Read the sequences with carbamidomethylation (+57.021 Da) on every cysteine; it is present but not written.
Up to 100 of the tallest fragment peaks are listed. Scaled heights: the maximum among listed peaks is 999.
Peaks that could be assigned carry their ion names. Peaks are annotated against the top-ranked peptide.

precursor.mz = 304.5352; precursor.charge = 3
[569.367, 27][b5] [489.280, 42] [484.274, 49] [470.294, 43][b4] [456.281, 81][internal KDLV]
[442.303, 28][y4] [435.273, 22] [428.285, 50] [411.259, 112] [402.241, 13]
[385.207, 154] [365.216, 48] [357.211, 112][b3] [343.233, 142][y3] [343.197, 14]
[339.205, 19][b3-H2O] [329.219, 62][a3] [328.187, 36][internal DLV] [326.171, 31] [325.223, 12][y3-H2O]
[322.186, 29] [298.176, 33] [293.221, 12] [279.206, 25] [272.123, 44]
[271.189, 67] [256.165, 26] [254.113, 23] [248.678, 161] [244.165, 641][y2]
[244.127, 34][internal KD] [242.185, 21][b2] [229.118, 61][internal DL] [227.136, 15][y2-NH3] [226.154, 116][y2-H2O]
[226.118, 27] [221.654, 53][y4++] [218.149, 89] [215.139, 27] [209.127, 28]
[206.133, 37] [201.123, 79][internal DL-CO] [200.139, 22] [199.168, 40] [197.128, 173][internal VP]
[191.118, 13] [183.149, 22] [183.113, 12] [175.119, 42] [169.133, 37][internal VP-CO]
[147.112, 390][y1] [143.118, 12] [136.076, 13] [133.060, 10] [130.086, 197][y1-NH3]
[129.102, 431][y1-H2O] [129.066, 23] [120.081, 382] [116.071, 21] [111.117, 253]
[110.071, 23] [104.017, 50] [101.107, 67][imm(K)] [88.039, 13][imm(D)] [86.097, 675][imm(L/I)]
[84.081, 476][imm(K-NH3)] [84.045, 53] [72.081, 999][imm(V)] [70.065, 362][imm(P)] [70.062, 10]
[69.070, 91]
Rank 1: IKDLVVPK
Estimated confidence: 50%
Lower-ranked matches: LKDLVVPK, 50%
The sequence fits with Ile and with Leu.
Observed mass: 910.584 Da

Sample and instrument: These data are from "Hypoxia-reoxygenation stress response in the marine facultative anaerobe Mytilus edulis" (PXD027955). The sample under study is from Mytilus edulis. Enzymatic digestion was performed using trypsin. The experiment used Q Exactive as its mass spectrometer.